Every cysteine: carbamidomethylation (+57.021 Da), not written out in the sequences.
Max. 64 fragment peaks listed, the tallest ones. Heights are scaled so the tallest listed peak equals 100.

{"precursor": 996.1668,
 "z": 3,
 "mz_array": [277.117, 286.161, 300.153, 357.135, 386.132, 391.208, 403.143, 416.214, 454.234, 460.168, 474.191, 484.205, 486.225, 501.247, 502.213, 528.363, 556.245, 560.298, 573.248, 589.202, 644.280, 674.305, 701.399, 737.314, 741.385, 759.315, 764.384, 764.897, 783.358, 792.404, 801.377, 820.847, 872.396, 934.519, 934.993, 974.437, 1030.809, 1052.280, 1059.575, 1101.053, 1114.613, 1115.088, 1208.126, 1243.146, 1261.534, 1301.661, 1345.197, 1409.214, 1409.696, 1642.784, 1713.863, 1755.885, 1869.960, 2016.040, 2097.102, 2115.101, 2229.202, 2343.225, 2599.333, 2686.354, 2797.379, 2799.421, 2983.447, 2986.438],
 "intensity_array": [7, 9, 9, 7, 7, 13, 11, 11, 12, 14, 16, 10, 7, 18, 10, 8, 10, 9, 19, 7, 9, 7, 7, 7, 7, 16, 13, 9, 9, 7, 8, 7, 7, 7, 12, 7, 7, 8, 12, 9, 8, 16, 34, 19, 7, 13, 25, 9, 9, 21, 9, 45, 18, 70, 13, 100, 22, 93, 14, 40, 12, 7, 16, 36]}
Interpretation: AVESDAADIVFLIDSSEGVRPDGFAHIR, very likely, 90%
Modifications: none | Chemical formula: C131H204N36O44 | Calculated monoisotopic mass: 2985.4832 Da | Backbone bonds with an ion: 11 of 27 | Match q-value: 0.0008 | Protein match: Collagen alpha-3(VI) chain (COL6A3, P12111) | Position in protein: 1429-1456 | Observed mass: 2985.479 Da | Order not shown by the fragments: A1-E3, S4-D5, S15-R28
Annotation: y(14) 2+ at 764.384, y(15) at 1642.784, y(16) at 1755.885, y(17) 2+ at 934.993, y(18) at 2016.040, y(19) at 2115.101, y(20) 2+ at 1114.613, y(21) at 2343.225, y(23) 2+ at 1243.146, b(3) at 300.153, b(5) at 502.213, b(6) at 573.248, b(7) at 644.280, b(8) at 759.315, b(9) at 872.396, y(19)-H2O at 2097.102, b(5)-H2O at 484.205, int(ESDA) at 403.143

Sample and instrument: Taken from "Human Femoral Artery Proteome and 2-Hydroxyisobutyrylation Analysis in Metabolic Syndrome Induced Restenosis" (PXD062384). The sample under study is from Homo sapiens. For digestion, trypsin was used. Source instrument: timsTOF Pro. Charge deconvolution was applied to those fragments whose charge was readable.